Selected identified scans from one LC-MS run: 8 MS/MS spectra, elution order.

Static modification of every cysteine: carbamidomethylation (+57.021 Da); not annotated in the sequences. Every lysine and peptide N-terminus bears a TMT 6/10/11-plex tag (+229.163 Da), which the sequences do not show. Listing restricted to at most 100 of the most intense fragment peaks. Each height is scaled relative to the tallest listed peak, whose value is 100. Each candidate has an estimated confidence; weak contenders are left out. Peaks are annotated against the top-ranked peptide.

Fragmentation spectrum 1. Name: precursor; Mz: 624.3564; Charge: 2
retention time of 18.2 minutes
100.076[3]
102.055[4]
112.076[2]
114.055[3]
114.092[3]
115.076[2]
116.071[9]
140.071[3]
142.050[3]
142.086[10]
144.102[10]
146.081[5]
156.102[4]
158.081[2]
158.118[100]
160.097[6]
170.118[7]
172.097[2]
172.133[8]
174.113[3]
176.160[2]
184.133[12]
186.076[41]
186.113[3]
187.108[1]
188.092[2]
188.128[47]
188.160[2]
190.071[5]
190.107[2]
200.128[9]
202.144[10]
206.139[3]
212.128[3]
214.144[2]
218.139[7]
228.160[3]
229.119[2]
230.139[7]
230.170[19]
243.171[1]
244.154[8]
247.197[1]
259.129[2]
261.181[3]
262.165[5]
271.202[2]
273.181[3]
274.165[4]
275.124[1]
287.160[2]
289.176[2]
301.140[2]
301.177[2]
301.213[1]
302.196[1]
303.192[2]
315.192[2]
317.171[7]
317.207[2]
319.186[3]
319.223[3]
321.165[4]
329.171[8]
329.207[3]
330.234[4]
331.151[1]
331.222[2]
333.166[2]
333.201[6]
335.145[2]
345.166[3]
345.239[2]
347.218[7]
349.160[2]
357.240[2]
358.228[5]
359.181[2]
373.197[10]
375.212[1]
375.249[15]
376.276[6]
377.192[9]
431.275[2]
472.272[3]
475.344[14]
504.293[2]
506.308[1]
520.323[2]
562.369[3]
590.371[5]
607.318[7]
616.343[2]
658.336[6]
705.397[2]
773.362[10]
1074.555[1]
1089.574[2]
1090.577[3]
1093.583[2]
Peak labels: y_1 +K at 376.28 | y_2 +V at 475.34 | y_3 +D at 590.37 | y_4 +D at 705.40 | b_1 +Q at 358.23 | b_2 +N at 472.27 | b_4 +AD at 658.34 | b_5 +D at 773.36 | a_1 at 330.23 | whole tag at 230.17
Likeliest peptide: QNADDVK (90%)
Formula: C47[13C]8H92N12[15N]2O18 | Calculated monoisotopic mass: 1246.6923 Da

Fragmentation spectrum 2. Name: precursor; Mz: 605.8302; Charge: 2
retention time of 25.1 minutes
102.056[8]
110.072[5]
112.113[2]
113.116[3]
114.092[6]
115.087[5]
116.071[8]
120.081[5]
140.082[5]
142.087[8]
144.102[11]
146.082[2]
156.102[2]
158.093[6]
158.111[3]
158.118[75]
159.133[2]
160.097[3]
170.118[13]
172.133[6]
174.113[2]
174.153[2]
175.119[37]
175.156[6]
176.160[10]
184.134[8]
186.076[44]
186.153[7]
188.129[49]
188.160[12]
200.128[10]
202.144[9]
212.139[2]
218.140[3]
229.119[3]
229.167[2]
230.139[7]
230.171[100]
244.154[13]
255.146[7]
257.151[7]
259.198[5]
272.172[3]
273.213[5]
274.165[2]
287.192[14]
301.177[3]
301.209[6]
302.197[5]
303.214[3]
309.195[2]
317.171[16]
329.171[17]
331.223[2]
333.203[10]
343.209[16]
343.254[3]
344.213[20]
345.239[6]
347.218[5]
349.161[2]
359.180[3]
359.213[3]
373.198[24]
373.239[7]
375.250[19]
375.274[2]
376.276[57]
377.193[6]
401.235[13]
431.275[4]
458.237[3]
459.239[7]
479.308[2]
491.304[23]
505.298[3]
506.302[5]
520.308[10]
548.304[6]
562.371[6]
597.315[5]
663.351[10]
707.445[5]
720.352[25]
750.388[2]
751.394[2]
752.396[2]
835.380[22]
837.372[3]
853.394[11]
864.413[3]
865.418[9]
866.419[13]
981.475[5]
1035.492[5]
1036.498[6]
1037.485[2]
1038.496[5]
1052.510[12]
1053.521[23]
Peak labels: y_1 +K at 376.28 | y_2 +D at 491.30 | y_4 +GD at 663.35 | b_1 +G at 287.19 | b_2 +N at 401.24 | b_3 +F at 548.30 | b_5 +GD at 720.35 | b_6 +D at 835.38 | a_1 at 259.20 | a_2 at 373.24 | a_3 at 520.31 | prec-NH3++ at 597.32 | Imm-F at 120.08 | whole tag at 230.17
Likeliest peptide: GNFGDDK (95%)
Formula: C47[13C]8H85N11[15N]2O17 | Calculated monoisotopic mass: 1209.6395 Da

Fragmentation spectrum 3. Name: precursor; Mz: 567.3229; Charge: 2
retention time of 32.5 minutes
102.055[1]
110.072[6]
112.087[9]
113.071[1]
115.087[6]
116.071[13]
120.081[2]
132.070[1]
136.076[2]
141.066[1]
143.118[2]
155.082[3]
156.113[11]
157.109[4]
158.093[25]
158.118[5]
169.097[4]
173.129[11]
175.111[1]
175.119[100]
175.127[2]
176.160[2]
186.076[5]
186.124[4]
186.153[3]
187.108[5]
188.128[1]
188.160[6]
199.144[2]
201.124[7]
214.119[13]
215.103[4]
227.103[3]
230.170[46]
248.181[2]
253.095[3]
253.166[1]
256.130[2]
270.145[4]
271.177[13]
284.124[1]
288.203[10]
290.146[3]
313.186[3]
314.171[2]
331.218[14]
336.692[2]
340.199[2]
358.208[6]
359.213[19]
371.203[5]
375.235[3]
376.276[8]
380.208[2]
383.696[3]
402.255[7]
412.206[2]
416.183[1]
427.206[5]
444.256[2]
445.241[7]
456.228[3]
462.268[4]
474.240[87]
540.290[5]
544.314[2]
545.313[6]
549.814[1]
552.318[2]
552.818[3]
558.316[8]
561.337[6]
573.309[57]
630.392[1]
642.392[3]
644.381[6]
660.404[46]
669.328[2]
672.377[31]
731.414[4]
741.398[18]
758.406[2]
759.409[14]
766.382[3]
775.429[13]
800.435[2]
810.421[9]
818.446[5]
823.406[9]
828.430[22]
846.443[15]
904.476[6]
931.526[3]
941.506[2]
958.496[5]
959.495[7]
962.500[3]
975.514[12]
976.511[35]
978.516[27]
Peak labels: y_1 +R at 175.12 | y_2 +I at 288.20 | y_3 +S at 375.24 | y_4 +S at 462.27 | y_5 +V at 561.34 | y_6 +V at 660.40 | y_7 +D at 775.43 | b_1 +E at 359.21 | b_2 +D at 474.24 | b_3 +V at 573.31 | b_4 +V at 672.38 | b_5 +S at 759.41 | b_6 +S at 846.44 | y_1-H2O at 157.11 | y_1-NH3 at 158.09 | y_2-NH3 at 271.18 | y_3-NH3 at 358.21 | y_4-H2O at 444.26 | y_4-NH3 at 445.24 | y_5-NH3 at 544.31 | y_6-H2O at 642.39 | y_7-NH3 at 758.41 | b_2-H2O at 456.23 | b_5-H2O at 741.40 | b_6-H2O at 828.43 | b_7-H2O at 941.51 | a_1 at 331.22 | a_3 at 545.31 | a_4 at 644.38 | a_5 at 731.41 | a_6 at 818.45 | prec-H2O++ at 558.32 | internal VS-H2O at 169.10 | internal SI-CO at 173.13 | internal VS at 187.11 | internal VV at 199.14 | internal SI at 201.12 | internal DV at 215.10 | internal DVV at 314.17 | Imm-E at 102.06 | Imm-R-NH3 at 112.09 | whole tag at 230.17
Likeliest peptide: EDVVSSIR (99%)
Formula: C45[13C]4H85N12[15N]O17 | Calculated monoisotopic mass: 1132.6291 Da

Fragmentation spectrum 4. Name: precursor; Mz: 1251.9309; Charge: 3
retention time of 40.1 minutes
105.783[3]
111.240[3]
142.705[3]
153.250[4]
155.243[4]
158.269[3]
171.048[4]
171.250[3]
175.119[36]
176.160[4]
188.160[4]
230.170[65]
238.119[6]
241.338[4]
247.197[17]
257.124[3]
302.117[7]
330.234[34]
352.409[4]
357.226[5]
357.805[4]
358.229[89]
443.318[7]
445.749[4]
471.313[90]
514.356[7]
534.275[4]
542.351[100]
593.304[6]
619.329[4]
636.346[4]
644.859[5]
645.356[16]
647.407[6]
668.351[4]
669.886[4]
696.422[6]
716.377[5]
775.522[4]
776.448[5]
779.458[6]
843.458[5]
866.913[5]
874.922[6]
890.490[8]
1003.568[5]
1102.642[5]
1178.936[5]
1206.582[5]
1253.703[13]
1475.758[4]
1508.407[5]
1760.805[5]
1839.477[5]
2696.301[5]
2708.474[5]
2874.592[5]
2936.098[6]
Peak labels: y_1 +R at 175.12 | y_3 +KD at 647.41 | y_4 +E at 776.45 | y_5 +N at 890.49 | y_5++ at 445.75 | y_6 +I at 1003.57 | y_7 +V at 1102.64 | y_9++ +GE at 644.86 | y_13++ at 874.92 | b_1 +Q at 358.23 | b_2 +L at 471.31 | b_3 +A at 542.35 | b_5 +PG at 696.42 | b_6 +M[+15.9949] at 843.46 | y_9-NH3++ at 636.35 | b_6-CH4SO at 779.46 | a_1 at 330.23 | a_2 at 443.32 | a_3 at 514.36 | internal QQ at 257.12 | internal PGM[+15.9949] at 302.12 | internal NEKD at 716.38 | whole tag at 230.17
Likeliest peptide: QLAPGM[+15.9949]VQQMQSVCSDCNGEGEVINEKDR (90%)
Formula: C146[13C]8H255N43[15N]2O55S4 | Calculated monoisotopic mass: 3752.7632 Da

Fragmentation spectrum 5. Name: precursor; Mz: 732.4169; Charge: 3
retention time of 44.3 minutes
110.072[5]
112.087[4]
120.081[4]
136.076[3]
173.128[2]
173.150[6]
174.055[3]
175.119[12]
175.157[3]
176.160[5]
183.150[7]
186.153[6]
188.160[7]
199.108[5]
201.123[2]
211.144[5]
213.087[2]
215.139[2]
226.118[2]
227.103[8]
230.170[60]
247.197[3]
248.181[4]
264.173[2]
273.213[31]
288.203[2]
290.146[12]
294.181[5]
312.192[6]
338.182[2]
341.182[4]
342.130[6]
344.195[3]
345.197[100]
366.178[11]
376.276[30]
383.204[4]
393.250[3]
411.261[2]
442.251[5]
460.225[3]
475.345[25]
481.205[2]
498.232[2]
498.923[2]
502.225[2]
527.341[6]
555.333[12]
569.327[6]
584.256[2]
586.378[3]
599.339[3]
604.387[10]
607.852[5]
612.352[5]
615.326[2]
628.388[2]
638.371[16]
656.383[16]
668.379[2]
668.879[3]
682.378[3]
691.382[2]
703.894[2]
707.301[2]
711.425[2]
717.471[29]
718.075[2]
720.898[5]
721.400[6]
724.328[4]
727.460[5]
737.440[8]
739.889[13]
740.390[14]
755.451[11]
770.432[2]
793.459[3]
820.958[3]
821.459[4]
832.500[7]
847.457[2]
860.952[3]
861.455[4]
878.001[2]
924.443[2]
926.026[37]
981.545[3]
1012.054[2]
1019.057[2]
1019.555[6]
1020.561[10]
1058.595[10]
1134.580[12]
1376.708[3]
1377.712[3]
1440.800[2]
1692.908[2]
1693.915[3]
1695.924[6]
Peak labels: y_1 +K at 376.28 | y_2 +V at 475.35 | y_3 +E at 604.39 | y_4 +L at 717.47 | y_5 +D at 832.50 | y_7 +PE at 1058.60 | y_8++ +R at 607.85 | y_10 +PE at 1440.80 | y_10++ at 720.90 | y_11++ +V at 770.43 | y_12++ +T at 820.96 | y_14++ +PI at 926.03 | b_1 +D at 345.20 | b_2 +P at 442.25 | b_3 +I at 555.33 | b_4 +T at 656.38 | b_5 +V at 755.45 | b_7 +PE at 981.55 | b_8++ +R at 569.33 | b_10++ +PE at 682.38 | b_11++ +D at 739.89 | b_13++ +LE at 860.95 | y_3-H2O at 586.38 | y_3-NH3++ at 294.18 | y_8-NH3++ at 599.34 | b_4-H2O at 638.37 | b_5-H2O at 737.44 | a_3 at 527.34 | a_4 at 628.39 | a_5 at 727.46 | internal TV-CO at 173.13 | internal PI-CO at 183.15 | internal PE-CO at 199.11 | internal TV at 201.12 | internal PI at 211.14 | internal IT at 215.14 | internal PE at 227.10 | internal PIT at 312.19 | internal PED at 342.13 | internal PER at 383.20 | internal PITV at 411.26 | internal RPED at 498.23 | internal PEDLE at 584.26 | internal PERPED at 724.33 | Imm-R-NH3 at 112.09 | whole tag at 230.17 | y_10++ M+1 at 721.40 | b_11++ M+1 at 740.39 | y_12++ M+1 at 821.46 | b_13++ M+1 at 861.46
Likeliest peptide: DPITVPERPEDLEVK (99%)
Formula: C92[13C]8H165N21[15N]2O31 | Calculated monoisotopic mass: 2194.2251 Da

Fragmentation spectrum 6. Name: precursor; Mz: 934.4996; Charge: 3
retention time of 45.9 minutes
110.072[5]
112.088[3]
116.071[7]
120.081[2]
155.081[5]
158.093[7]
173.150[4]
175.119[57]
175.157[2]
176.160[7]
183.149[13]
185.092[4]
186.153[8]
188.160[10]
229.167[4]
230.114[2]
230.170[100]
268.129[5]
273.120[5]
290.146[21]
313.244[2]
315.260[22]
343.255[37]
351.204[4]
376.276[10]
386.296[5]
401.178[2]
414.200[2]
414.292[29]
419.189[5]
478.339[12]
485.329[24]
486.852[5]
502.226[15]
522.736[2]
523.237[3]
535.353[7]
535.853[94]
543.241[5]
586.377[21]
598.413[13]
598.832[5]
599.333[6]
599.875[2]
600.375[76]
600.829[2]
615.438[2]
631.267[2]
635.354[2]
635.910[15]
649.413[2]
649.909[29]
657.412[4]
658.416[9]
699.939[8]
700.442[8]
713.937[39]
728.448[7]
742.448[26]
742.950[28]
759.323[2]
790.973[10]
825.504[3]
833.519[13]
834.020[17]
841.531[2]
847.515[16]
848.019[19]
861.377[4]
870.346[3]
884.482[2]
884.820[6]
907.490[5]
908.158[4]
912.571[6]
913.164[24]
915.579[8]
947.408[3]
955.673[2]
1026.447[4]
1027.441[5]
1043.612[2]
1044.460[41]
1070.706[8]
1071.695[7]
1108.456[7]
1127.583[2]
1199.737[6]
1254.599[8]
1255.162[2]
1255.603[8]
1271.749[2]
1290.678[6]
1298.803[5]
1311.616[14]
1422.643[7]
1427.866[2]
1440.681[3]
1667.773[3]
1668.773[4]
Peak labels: y_1 +R at 175.12 | y_2 +D at 290.15 | y_3 +E at 419.19 | y_9 at 1108.46 | b_1 +L at 343.26 | b_2 +A at 414.29 | b_3 +A at 485.33 | b_4 +L at 598.41 | b_5 +K at 955.67 | b_5++ at 478.34 | b_6 +D at 1070.71 | b_6++ at 535.85 | b_7 +E at 1199.74 | b_7++ at 600.38 | b_8 +V at 1298.80 | b_8++ at 649.91 | b_9++ +Q at 713.94 | b_10++ +G at 742.45 | b_11++ +P at 790.97 | b_12++ +I at 847.52 | y_1-NH3 at 158.09 | y_2-NH3 at 273.12 | y_3-H2O at 401.18 | y_4-CH4SO at 502.23 | y_5-CH4SO at 631.27 | y_6-CH4SO at 759.32 | y_8-CH4SO at 947.41 | y_9-CH4SO at 1044.46 | y_11-CH4SO at 1254.60 | y_12-CH4SO at 1311.62 | a_1 at 315.26 | a_2 at 386.30 | prec-CH4SO+++ at 913.16 | internal GP at 155.08 | internal PS at 185.09 | internal TQ at 230.11 | internal EVQG at 414.20 | internal PSTQE at 543.24 | internal LKD at 586.38 | internal ALKD at 657.41 | Imm-R-NH3 at 112.09 | whole tag at 230.17 | b_10++ M+1 at 742.95 | b_12++ M+1 at 848.02 | y_11-CH4SO M+1 at 1255.60
Likeliest peptide: LAALKDEVQGPIPSTQEM[+15.9949]EDR (99%)
Formula: C114[13C]8H203N29[15N]2O41S | Calculated monoisotopic mass: 2800.4683 Da

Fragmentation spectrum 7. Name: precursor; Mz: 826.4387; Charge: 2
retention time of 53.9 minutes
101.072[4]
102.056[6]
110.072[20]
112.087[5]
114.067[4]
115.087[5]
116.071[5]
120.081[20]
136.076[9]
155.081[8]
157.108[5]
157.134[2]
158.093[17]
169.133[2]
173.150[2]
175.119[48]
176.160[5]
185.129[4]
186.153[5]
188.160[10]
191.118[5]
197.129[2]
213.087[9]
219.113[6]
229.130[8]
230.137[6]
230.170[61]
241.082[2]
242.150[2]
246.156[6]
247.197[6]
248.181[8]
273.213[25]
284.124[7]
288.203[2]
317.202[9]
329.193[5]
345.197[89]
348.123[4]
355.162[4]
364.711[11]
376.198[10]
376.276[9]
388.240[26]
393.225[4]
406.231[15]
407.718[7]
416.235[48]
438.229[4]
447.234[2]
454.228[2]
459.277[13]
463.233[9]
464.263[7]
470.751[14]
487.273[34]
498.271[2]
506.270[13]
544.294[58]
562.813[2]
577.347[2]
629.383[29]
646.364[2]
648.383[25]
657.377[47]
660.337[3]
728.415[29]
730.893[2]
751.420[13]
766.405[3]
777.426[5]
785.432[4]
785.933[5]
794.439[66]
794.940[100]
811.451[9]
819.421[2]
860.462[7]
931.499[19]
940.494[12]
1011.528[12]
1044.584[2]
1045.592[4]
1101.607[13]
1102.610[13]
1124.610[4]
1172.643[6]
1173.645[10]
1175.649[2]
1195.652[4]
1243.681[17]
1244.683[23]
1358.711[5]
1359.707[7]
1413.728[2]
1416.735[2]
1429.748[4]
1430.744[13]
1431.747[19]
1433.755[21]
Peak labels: y_1 +R at 175.12 | y_2 +A at 246.16 | y_3 +F at 393.23 | y_4 +A at 464.26 | y_5 +I at 577.35 | y_6 +A at 648.38 | y_7 +E at 777.43 | b_1 +D at 345.20 | b_2 +A at 416.24 | b_3 +A at 487.27 | b_4 +G at 544.29 | b_5 +I at 657.38 | b_6 +A at 728.42 | y_1-H2O at 157.11 | y_1-NH3 at 158.09 | y_2-NH3 at 229.13 | y_3-NH3 at 376.20 | y_4-NH3 at 447.23 | y_8-CH4SO at 860.46 | y_9-CH4SO at 931.50 | y_10-CH4SO at 1044.58 | y_11-CH4SO at 1101.61 | y_12-CH4SO at 1172.64 | y_13-CH4SO at 1243.68 | b_7-CH4SO at 811.45 | b_8-CH4SO at 940.49 | b_9-CH4SO at 1011.53 | b_10-CH4SO at 1124.61 | b_11-CH4SO at 1195.65 | a_1 at 317.20 | a_2 at 388.24 | a_3 at 459.28 | a_5 at 629.38 | prec-CH4SO++ at 794.44 | internal AGI at 242.15 | internal AM[+15.9949]E at 348.12 | Imm-E at 102.06 | Imm-R-NH3 at 112.09 | Imm-F at 120.08 | whole tag at 230.17 | prec-CH4SO++ M+1 at 794.94 | y_11-CH4SO M+1 at 1102.61 | y_13-CH4SO M+1 at 1244.68
Likeliest peptide: DAAGIAM[+15.9949]EAIAFAR (99%)
Formula: C69[13C]4H119N18[15N]O22S | Calculated monoisotopic mass: 1650.8602 Da

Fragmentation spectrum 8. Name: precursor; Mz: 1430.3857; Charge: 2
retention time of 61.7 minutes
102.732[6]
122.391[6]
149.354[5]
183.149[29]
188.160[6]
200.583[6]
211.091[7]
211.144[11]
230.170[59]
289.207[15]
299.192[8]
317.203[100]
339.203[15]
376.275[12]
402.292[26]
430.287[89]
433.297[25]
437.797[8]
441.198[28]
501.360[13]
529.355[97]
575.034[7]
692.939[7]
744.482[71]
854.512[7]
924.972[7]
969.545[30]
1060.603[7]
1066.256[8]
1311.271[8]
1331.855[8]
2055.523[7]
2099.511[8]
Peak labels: y_1 +K at 376.28 | y_2 +G at 433.30 | y_5 +PTL at 744.48 | b_1 +S at 317.20 | b_2 +L at 430.29 | b_3 +V at 529.36 | b_6 +PLD at 854.51 | b_7 +D at 969.55 | a_1 at 289.21 | a_2 at 402.29 | a_3 at 501.36 | internal PL-CO at 183.15 | internal PL at 211.14 | internal PLQ at 339.20 | internal PLDD at 441.20 | whole tag at 230.17
Likeliest peptide: SLVPLDDLVGIISLPLQIPTLGK (90%)
Formula: C128[13C]8H233N27[15N]2O36 | Calculated monoisotopic mass: 2858.7502 Da

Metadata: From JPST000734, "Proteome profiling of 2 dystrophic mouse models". The sample is from Mus musculus. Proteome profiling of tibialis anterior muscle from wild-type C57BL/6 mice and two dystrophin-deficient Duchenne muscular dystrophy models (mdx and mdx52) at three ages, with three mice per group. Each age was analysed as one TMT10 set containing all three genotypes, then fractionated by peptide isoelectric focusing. Recorded for this sample: strain: C57BL/6 background; material: tibialis anterior muscle; health: mixed: healthy and Duchenne muscular dystrophy models; time: 80 weeks of age; multiplexed genotypes: wild type, mdx, mdx52 (3 mice each); fraction: IEF fraction 32. Protein cleavage by trypsin. The measurements used Q Exactive as the mass spectrometer and HCD for fragmentation.